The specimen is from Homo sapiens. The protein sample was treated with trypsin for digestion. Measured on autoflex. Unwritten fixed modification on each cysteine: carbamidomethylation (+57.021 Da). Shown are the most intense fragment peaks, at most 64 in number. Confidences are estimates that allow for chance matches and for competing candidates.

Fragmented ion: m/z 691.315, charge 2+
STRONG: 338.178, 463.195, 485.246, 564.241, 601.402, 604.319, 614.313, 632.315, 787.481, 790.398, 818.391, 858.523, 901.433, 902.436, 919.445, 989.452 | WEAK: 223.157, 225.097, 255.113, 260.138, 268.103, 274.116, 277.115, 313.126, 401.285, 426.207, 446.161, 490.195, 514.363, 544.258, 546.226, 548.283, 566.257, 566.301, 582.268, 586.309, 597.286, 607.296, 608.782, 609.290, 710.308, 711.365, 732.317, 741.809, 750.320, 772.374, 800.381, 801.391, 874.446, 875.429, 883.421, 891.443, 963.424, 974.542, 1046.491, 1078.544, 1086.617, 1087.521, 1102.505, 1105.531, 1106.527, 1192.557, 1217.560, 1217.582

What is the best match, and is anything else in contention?
SHIFFWTWSGN (confidence 99%)

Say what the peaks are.
225.097 b2
277.115 y3
338.178 b3
446.161 y4-NH3
463.195 y4
485.246 b4
544.258 b8-H2O++
546.226 y5-H2O
564.241 y5
582.268 int FFWT
604.319 a5
614.313 b5-H2O
632.315 b5
732.317 y6-H2O
750.320 y6
790.398 a6
800.381 b6-H2O
818.391 b6
901.433 b7-H2O
902.436 b7-H2O M+1
919.445 b7
1087.521 b8-H2O
1105.531 b8
1192.557 b9